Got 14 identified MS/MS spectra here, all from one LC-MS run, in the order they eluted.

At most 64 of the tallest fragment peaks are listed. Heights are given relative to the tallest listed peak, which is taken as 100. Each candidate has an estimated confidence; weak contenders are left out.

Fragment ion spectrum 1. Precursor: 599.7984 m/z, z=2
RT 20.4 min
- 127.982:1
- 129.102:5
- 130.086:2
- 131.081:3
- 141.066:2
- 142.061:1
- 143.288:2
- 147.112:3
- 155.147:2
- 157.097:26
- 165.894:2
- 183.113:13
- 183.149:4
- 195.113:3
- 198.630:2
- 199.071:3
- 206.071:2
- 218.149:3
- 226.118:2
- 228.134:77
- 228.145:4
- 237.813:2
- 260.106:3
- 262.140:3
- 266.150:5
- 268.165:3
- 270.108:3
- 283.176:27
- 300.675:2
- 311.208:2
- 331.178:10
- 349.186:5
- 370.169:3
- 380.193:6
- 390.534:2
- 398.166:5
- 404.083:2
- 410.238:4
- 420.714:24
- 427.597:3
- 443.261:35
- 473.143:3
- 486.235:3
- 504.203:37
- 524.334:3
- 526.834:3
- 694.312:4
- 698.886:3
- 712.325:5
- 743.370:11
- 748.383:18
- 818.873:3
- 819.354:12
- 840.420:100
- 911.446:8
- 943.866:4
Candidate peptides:
#1 VGAMPGNEPQAK, probability 99%
Elemental formula: C50H83N15O17S; Intensity explained: 57%; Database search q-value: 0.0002
Peak identities: 147.112 is y(1) | 218.149 is y(2) | 443.261 is y(4) | 743.370 is y(7) | 840.420 is y(8) | 420.714 is y(8) 2+ | 486.235 is y(9) 2+ | 157.097 is b(2) | 228.134 is b(3) | 130.086 is y(1)-NH3 | 129.102 is a(2) | 226.118 is int PQ | 260.106 is int GAM | 398.166 is int PGNE

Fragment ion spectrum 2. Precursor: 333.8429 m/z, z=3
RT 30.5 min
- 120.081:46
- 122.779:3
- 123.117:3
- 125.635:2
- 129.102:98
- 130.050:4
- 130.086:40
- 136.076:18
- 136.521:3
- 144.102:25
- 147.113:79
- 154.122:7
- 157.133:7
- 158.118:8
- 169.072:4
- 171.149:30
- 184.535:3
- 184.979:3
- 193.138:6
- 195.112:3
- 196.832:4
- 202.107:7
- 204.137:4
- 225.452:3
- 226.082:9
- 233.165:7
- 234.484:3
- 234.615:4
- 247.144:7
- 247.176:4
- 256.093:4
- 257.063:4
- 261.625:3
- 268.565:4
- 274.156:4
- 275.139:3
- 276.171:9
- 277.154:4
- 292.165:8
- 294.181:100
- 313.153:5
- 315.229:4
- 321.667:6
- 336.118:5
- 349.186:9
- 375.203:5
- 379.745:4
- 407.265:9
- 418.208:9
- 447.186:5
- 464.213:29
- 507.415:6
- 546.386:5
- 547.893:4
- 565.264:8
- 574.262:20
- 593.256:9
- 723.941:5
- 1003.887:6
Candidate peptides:
#1 KYGDELFK, probability 99%
Elemental formula: C47H70N10O14; Intensity explained: 66%; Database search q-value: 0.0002
Peak identities: 147.113 is y(1) | 294.181 is y(2) | 407.265 is y(3) | 204.137 is y(3) 2+ | 292.165 is b(2) | 349.186 is b(3) | 464.213 is b(4) | 593.256 is b(5) | 129.102 is y(1)-H2O | 130.086 is y(1)-NH3 | 276.171 is y(2)-H2O | 277.154 is y(2)-NH3 | 274.156 is b(2)-H2O | 275.139 is b(2)-NH3 | 447.186 is b(4)-NH3 | 565.264 is a(5) | 336.118 is int YGD | 120.081 is imm(F) | 136.076 is imm(Y)

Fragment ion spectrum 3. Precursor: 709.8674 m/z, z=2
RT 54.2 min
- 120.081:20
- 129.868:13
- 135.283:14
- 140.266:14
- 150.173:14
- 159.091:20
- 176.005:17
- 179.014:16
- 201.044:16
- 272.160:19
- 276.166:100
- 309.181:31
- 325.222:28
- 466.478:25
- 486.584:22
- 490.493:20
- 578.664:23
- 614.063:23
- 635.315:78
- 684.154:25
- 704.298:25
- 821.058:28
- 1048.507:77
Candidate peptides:
#1 IGTVGEQVPFDTR, probability 90%
Elemental formula: C62H99N17O21; Intensity explained: 44%; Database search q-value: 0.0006
Peak identities: 276.166 is y(2) | 635.315 is y(5) | 1048.507 is y(9) | 272.160 is b(3) | 120.081 is imm(F)

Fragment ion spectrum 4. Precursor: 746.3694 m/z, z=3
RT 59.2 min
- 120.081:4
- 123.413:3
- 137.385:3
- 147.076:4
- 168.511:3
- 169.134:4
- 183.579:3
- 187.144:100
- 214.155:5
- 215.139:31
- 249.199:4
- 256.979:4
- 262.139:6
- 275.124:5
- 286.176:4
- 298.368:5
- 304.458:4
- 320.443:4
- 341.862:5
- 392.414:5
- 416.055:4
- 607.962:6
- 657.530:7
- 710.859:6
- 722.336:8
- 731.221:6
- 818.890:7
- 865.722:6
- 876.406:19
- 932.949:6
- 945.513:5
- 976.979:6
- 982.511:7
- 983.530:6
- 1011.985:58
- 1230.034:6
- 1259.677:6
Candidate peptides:
#1 TIASLDSEPDRFEVNTSIDK, probability 90%
Elemental formula: C95H153N25O37; Intensity explained: 67%; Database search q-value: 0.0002
Peak identities: 262.139 is y(2) | 710.859 is y(12) 2+ | 818.890 is y(14) 2+ | 876.406 is y(15) 2+ | 932.949 is y(16) 2+ | 1011.985 is y(18) 2+ | 215.139 is b(2) | 286.176 is b(3) | 722.336 is b(13)-H2O 2+ | 187.144 is a(2) | 120.081 is imm(F)

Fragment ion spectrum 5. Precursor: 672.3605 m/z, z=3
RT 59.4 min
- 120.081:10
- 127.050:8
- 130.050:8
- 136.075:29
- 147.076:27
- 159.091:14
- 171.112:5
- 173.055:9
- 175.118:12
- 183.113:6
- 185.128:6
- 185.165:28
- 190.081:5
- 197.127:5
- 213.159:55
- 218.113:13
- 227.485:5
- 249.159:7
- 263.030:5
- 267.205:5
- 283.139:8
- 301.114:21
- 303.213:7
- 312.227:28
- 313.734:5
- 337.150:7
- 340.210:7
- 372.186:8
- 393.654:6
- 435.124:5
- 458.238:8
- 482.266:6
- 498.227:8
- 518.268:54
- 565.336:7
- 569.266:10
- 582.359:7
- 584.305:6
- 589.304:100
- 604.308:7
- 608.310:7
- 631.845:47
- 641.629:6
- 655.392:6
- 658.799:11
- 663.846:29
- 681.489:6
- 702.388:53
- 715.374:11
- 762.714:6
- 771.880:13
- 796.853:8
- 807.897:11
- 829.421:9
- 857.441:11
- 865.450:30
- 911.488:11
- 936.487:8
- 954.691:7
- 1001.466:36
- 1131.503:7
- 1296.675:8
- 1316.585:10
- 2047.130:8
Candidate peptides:
#1 VLVVGNPANTNAYIAGNTAR, probability 90%
Elemental formula: C87H143N27O28; Intensity explained: 47%; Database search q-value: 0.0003
Peak identities: 175.118 is y(1) | 518.268 is y(5) | 589.304 is y(6) | 702.388 is y(7) | 865.450 is y(8) | 936.487 is y(9) | 213.159 is b(2) | 312.227 is b(3) | 582.359 is b(6) | 565.336 is b(6)-NH3 | 185.165 is a(2) | 185.128 is int IA | 283.139 is int NPA | 498.227 is int PANTN | 569.266 is int PANTNA | 136.075 is imm(Y)
Likely interfering peptide: GDQVALIWEGDNPAEDRK (3+, m/z 671.66): 173.055 is b(2) | 301.114 is b(3) | 303.213 is y(2) | 584.305 is b(6) | 715.374 is y(6) | 1001.466 is y(9) | 1316.585 is y(11)

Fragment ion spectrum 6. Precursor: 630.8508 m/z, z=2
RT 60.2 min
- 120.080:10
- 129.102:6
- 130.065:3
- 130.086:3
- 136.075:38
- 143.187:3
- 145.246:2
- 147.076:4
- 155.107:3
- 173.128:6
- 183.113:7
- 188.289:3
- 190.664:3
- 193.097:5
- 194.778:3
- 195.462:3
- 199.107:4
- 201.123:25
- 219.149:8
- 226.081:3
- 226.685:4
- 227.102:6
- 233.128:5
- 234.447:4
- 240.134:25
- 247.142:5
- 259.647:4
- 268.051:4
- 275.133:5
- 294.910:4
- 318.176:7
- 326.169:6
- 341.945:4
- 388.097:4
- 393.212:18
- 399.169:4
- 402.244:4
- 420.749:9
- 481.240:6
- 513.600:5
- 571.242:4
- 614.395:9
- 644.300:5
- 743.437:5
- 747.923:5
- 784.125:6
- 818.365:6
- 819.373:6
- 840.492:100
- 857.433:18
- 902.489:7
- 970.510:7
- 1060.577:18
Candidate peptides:
#1 LSGYPEVLVGAR, probability 90%
Elemental formula: C57H93N15O17; Intensity explained: 56%; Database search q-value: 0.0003
Peak identities: 402.244 is y(4) | 614.395 is y(6) | 743.437 is y(7) | 840.492 is y(8) | 420.749 is y(8) 2+ | 1060.577 is y(10) | 201.123 is b(2) | 183.113 is b(2)-H2O | 240.134 is b(3)-H2O | 173.128 is a(2) | 199.107 is int PE-CO | 227.102 is int PE | 326.169 is int PEV | 136.075 is imm(Y)
Likely interfering peptide: ITLREEDLVSSYYGGGK (3+, m/z 629.66): 318.176 is y(4) | 481.240 is y(5) | 644.300 is y(6) | 818.365 is y(8) | 857.433 is b(7)

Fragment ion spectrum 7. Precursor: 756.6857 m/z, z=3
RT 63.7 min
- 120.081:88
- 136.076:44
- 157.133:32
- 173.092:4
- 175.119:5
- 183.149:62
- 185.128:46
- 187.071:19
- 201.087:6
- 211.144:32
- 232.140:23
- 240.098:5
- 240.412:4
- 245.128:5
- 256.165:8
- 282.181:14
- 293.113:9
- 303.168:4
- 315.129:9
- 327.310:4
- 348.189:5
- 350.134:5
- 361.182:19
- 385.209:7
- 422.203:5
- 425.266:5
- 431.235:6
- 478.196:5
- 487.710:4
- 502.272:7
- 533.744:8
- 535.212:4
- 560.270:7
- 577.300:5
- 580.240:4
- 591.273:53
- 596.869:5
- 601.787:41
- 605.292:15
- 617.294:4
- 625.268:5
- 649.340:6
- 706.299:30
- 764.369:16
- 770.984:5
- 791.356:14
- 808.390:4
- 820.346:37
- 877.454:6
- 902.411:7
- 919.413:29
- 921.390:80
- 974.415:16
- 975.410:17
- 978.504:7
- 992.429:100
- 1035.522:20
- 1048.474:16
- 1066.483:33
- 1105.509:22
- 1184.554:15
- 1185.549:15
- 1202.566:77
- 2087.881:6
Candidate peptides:
#1 LAAEGYGEQFPIATNDTEEGR, probability 99%
Elemental formula: C97H146N26O37; Intensity explained: 86%; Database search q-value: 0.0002
Peak identities: 175.119 is y(1) | 232.140 is y(2) | 361.182 is y(3) | 591.273 is y(5) | 706.299 is y(6) | 820.346 is y(7) | 921.390 is y(8) | 992.429 is y(9) | 1105.509 is y(10) | 1202.566 is y(11) | 601.787 is y(11) 2+ | 185.128 is b(2) | 256.165 is b(3) | 385.209 is b(4) | 605.292 is b(6) | 791.356 is b(8) | 919.413 is b(9) | 1066.483 is b(10) | 974.415 is y(9)-H2O | 487.710 is y(9)-H2O 2+ | 1184.554 is y(11)-H2O | 1048.474 is b(10)-H2O | 157.133 is a(2) | 577.300 is a(6) | 173.092 is int AT | 183.149 is int PI-CO | 187.071 is int EG | 201.087 is int AE | 211.144 is int PI | 245.128 is int FP | 282.181 is int PIA | 315.129 is int GEQ | 350.134 is int EGY | 478.196 is int YGEQ | 120.081 is imm(F) | 136.076 is imm(Y) | 975.410 is y(9)-H2O isotope | 1185.549 is y(11)-H2O isotope
Likely interfering peptide: AIYEGTLDFAAGQR (2+, m/z 756.38): 348.189 is b(3) | 431.235 is y(4) | 502.272 is y(5) | 649.340 is y(6) | 764.369 is y(7) | 877.454 is y(8) | 978.504 is y(9) | 1035.522 is y(10)

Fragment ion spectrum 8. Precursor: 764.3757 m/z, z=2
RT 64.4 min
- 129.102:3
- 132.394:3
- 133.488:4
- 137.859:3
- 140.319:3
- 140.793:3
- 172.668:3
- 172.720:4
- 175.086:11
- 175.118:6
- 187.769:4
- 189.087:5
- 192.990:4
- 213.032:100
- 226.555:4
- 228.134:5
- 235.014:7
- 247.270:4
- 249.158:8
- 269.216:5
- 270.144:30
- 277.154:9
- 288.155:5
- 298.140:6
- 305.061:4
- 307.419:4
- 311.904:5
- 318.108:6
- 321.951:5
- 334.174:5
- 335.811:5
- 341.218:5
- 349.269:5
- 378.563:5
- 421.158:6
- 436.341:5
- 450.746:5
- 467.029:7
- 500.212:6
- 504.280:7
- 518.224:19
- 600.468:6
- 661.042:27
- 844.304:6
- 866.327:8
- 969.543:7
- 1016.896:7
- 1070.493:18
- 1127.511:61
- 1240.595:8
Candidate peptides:
#1 TSVIGPNTSFSFDR, probability 90%
Elemental formula: C67H102N18O23; Intensity explained: 27%; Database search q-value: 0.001
Peak identities: 175.118 is y(1) | 1070.493 is y(9) | 1127.511 is y(10) | 1240.595 is y(11) | 189.087 is b(2) | 288.155 is b(3) | 270.144 is b(3)-H2O

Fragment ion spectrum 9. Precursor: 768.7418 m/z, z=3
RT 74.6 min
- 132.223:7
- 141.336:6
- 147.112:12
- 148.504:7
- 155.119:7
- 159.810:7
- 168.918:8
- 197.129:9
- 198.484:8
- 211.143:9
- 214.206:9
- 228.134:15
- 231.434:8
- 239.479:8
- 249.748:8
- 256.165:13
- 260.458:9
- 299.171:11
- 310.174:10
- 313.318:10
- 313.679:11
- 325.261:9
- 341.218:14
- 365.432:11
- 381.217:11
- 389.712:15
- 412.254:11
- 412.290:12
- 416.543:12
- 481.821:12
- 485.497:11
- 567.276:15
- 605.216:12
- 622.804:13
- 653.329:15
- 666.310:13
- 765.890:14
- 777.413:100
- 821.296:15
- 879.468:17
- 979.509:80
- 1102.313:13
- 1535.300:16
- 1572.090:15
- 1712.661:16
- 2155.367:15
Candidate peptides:
#1 VGVALATSGPGSTNLTTPIADAYK, probability 90%
Elemental formula: C101H166N26O35; Intensity explained: 40%; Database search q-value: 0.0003
Peak identities: 147.112 is y(1) | 310.174 is y(2) | 567.276 is y(5) | 777.413 is y(7) | 979.509 is y(9) | 256.165 is b(3) | 765.890 is y(15)-H2O 2+ | 228.134 is int GVA | 341.218 is int GVAL

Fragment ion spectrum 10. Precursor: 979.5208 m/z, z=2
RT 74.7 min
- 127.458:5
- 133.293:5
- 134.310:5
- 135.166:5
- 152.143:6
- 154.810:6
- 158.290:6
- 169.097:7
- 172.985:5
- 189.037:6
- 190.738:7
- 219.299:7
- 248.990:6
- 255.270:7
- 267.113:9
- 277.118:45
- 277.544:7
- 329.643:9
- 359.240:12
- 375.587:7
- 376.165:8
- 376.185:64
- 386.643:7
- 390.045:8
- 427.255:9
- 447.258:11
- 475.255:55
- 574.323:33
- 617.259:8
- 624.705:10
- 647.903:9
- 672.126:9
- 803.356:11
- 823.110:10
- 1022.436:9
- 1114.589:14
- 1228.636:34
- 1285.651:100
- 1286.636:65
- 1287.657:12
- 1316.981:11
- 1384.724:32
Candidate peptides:
#1 FEVVVVGGGPAGATAATDLAR, probability 90%
Elemental formula: C86H140N24O28; Intensity explained: 59%; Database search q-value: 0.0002
Peak identities: 359.240 is y(3) | 1114.589 is y(12) | 1228.636 is y(14) | 1285.651 is y(15) | 1384.724 is y(16) | 277.118 is b(2) | 376.185 is b(3) | 475.255 is b(4) | 574.323 is b(5) | 447.258 is a(4) | 169.097 is int PA | 427.255 is int EVVV

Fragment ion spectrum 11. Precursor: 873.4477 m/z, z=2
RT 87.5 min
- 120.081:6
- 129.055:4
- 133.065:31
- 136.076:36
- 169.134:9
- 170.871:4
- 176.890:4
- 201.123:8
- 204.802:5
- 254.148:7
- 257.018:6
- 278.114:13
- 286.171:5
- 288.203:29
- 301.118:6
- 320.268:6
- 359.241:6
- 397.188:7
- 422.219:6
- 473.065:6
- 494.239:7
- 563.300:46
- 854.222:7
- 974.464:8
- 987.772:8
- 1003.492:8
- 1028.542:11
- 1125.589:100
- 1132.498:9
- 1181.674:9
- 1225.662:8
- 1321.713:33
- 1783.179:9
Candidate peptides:
#1 GGYFPVPPVDSLNDLR, probability 90%
Elemental formula: C80H120N20O24; Intensity explained: 60%; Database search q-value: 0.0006
Peak identities: 288.203 is y(2) | 1028.542 is y(9) | 1125.589 is y(10) | 563.300 is y(10) 2+ | 1321.713 is y(12) | 278.114 is b(3) | 201.123 is int SL | 120.081 is imm(F) | 136.076 is imm(Y)

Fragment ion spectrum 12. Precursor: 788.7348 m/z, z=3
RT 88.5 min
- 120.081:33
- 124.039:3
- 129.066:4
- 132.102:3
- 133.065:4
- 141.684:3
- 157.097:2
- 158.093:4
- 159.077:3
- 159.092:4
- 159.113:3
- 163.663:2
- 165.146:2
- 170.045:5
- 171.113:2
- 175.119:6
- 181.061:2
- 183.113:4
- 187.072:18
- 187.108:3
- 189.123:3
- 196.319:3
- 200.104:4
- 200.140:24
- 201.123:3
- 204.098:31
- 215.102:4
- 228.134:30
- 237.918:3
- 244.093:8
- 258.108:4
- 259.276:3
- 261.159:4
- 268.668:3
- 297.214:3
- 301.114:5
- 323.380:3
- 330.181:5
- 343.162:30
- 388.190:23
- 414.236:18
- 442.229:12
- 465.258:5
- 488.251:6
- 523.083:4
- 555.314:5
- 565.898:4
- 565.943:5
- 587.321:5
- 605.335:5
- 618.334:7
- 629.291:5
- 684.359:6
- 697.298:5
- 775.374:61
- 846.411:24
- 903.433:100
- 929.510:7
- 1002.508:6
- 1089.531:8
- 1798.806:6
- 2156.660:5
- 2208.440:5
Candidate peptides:
#1 TGSLFVAATVAGAESVGAPTESWR, probability 90%
Elemental formula: C104H162N28O35; Intensity explained: 58%; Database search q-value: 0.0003
Peak identities: 175.119 is y(1) | 775.374 is y(6) | 388.190 is y(6) 2+ | 846.411 is y(7) | 903.433 is y(8) | 1002.508 is y(9) | 1089.531 is y(10) | 159.077 is b(2) | 605.335 is b(6) | 158.093 is y(1)-NH3 | 488.251 is b(5)-H2O | 587.321 is b(6)-H2O | 929.510 is b(10)-H2O | 129.066 is int AG | 157.097 is int VG | 159.113 is int SV-CO | 171.113 is int VA | 183.113 is int SL-H2O | 187.108 is int SV | 200.104 is int AGA | 201.123 is int SL | 228.134 is int VAG | 258.108 is int GAE | 261.159 is int LF | 120.081 is imm(F) | 159.092 is imm(W)

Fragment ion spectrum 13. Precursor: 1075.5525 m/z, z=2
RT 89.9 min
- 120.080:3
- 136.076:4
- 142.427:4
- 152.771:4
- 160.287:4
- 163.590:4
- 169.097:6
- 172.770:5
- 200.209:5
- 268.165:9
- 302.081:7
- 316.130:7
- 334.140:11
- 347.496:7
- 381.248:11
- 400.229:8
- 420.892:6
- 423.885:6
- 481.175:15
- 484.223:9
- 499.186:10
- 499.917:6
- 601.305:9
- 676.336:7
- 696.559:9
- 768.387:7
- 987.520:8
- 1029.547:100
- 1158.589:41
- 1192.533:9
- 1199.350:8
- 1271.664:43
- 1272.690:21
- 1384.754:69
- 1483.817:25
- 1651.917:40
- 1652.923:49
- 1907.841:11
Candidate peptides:
#1 YTSM(ox)PAVLLEPLFASNPQR, probability 90%
Elemental formula: C97H152N24O29S; Intensity explained: 76%; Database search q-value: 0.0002
Peak identities: 400.229 is y(3) | 601.305 is y(5) | 1029.547 is y(9) | 1158.589 is y(10) | 1271.664 is y(11) | 1384.754 is y(12) | 1483.817 is y(13) | 1651.917 is y(15) | 499.186 is b(4) | 334.140 is b(3)-H2O | 481.175 is b(4)-H2O | 169.097 is int PA | 268.165 is int PAV | 316.130 is int M(ox)PA | 381.248 is int PAVL | 120.080 is imm(F) | 136.076 is imm(Y) | 1652.923 is y(15) isotope

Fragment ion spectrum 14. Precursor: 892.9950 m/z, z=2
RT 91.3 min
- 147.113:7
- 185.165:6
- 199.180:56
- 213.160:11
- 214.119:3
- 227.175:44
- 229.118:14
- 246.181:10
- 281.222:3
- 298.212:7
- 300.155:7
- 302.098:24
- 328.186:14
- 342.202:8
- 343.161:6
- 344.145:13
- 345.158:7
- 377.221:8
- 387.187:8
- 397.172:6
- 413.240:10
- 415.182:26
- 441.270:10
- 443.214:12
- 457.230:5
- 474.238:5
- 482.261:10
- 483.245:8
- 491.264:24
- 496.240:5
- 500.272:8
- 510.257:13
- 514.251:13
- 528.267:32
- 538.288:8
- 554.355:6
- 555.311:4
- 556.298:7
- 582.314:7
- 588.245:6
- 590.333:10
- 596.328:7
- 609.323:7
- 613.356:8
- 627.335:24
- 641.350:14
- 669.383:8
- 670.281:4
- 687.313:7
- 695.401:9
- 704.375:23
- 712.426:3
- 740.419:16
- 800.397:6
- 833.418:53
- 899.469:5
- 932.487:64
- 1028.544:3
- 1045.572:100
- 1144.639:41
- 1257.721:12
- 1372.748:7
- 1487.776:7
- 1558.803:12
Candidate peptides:
#1 LLADDLVLVENVNMVK, probability 99%
Elemental formula: C79H137N19O25S; Intensity explained: 81%; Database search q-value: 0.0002
Peak identities: 147.113 is y(1) | 246.181 is y(2) | 377.221 is y(3) | 491.264 is y(4) | 590.333 is y(5) | 704.375 is y(6) | 833.418 is y(7) | 932.487 is y(8) | 1045.572 is y(9) | 1144.639 is y(10) | 1257.721 is y(11) | 1372.748 is y(12) | 1487.776 is y(13) | 1558.803 is y(14) | 227.175 is b(2) | 298.212 is b(3) | 413.240 is b(4) | 528.267 is b(5) | 641.350 is b(6) | 740.419 is b(7) | 474.238 is y(4)-NH3 | 1028.544 is y(9)-NH3 | 510.257 is b(5)-H2O | 199.180 is a(2) | 500.272 is a(5) | 613.356 is a(6) | 712.426 is a(7) | 185.165 is int LV-CO | 213.160 is int LV | 214.119 is int NV | 229.118 is int DL | 300.155 is int LAD | 302.098 is int ADD | 328.186 is int DLV | 342.202 is int LVE | 343.161 is int VEN | 344.145 is int DDL | 345.158 is int VNM | 415.182 is int LADD | 441.270 is int DLVL | 443.214 is int DDLV

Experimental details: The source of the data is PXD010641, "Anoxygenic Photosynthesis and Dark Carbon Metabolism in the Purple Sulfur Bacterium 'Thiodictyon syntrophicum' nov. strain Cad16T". The origin of the sample is Candidatus Thiodictyon syntrophicum str. Cad16. Recorded for this sample: strain: Cad16T; genome: GCA_002813775.1; material: cells from in situ dialysis bag culture; medium: autotrophic Pfennig's medium II; setting: Lake Cadagno chemocline, in situ. Digestion: trypsin. The spectra come from Q Exactive, and fragmentation was by HCD.